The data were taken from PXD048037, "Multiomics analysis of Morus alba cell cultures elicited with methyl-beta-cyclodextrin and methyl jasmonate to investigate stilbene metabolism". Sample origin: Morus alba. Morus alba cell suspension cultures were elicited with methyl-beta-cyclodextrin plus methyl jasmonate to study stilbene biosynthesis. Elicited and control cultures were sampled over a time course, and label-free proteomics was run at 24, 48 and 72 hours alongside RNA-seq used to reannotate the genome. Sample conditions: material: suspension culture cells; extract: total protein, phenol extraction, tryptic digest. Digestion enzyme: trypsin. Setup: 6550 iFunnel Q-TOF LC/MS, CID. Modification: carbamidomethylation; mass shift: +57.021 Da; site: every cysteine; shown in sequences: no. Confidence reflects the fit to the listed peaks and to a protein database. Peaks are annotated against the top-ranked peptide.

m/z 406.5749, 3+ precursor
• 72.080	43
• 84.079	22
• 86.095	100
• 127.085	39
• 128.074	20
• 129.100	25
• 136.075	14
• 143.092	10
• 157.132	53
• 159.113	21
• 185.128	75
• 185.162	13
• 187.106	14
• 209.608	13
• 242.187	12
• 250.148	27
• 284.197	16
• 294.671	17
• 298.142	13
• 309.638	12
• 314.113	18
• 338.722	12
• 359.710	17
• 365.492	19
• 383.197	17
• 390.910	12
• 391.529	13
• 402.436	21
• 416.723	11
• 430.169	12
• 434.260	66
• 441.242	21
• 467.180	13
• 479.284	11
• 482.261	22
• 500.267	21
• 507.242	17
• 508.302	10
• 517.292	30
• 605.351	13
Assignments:
* 434.260 = y4
* 605.351 = y5
* 517.292 = y9 2+
* 185.128 = b2
* 284.197 = b3
* 500.267 = b5
* 294.671 = y5-NH3 2+
* 508.302 = y9-H2O 2+
* 482.261 = b5-H2O
* 157.132 = a2
* 159.113 = internal VS-CO
* 187.106 = internal VS
* 72.080 = immonium V
* 84.079 = immonium K-NH3
* 86.095 = immonium L/I
Plausible peptides:
#1 ALVSELK[Carbamyl]SISK (confidence 75%)
#2 ALVSELKSISK[Carbamyl] (confidence 15%)
Too few site-determining ions to place the modification firmly.